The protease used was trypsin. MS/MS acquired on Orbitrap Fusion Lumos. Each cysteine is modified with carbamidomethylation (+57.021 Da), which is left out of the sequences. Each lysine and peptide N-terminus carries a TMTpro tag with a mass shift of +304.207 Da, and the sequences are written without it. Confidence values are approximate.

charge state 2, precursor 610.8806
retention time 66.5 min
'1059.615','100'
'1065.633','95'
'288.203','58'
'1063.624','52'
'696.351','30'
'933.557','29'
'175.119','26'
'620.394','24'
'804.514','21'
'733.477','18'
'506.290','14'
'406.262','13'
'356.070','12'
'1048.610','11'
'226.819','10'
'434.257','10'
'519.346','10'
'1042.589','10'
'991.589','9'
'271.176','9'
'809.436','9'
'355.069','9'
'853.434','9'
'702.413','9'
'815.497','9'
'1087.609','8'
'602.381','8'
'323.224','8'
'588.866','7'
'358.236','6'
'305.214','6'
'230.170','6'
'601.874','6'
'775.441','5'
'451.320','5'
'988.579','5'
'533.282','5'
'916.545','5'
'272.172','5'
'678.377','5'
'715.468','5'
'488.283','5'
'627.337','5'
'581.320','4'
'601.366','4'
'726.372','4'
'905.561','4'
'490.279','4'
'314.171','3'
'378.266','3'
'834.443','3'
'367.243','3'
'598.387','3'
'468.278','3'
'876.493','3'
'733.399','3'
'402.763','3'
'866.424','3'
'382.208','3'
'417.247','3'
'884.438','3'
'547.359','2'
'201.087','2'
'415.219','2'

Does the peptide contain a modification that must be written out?
None.

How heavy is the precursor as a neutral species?
1219.747 Da, where the mass equals 2 times (m/z − 1.00728).

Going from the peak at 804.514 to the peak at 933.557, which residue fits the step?
The distance between the peaks is 129.043, which fits the residue mass of glutamate (E), 129.043.

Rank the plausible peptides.
TITIAELR (0.99)

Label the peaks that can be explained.
175.119 (y1+), 271.176 (y2-NH3+), 288.203 (y2+), 305.214 (tag ion), 314.171 (internal IAE), 378.266 (a1+), 406.262 (b1+), 415.219 (internal TIAE), 417.247 (y3+), 488.283 (y4+), 519.346 (b2+), 601.366 (y5+), 601.874 (precursor-H2O++), 602.381 (b3-H2O+), 620.394 (b3+), 702.413 (y6+), 715.468 (b4-H2O+), 733.477 (b4+), 804.514 (b5+), 815.497 (y7+), 905.561 (a6+), 933.557 (b6+)

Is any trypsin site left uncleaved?
It has none.